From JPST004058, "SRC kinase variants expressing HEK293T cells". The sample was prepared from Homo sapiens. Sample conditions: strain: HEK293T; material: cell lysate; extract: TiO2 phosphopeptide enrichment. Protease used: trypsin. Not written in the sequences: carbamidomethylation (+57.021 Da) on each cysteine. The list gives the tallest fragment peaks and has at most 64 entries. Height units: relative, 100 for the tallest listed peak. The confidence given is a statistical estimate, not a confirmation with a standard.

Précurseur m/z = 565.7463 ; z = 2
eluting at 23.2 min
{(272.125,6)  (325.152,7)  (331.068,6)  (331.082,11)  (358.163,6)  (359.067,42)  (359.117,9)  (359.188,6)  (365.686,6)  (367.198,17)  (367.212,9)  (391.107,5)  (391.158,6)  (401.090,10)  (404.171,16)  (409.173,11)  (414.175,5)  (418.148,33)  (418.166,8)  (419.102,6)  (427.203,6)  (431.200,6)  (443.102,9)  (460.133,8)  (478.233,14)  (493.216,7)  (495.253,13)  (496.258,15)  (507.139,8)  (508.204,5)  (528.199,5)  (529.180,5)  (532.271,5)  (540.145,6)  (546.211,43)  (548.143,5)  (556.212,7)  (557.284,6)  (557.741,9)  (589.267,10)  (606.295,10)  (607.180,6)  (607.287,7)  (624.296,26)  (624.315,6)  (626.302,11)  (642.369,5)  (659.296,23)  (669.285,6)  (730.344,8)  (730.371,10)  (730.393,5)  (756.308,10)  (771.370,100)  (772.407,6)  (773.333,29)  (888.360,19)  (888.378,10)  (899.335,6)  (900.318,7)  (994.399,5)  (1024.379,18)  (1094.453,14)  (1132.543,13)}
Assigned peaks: y2 +Y(+79.97)R 418.148 | y3 +Q 546.211 | y4 +L 659.296 | y5 +N 773.333 | y6 +D 888.360 | b3 +ELD 358.163 | y3-H2O 528.199 | y3-NH3 529.180 | y5-NH3 756.308
Matches:
  ELDNLQY(+79.97)R (99%)
PTMs: phosphorylation on Y7
Chemical formula: C45H72N13O19P
Error: -2.2 ppm
Backbone bonds with an ion: 5 of 7
Residues the ladder does not order: E1-L2, Y7-R8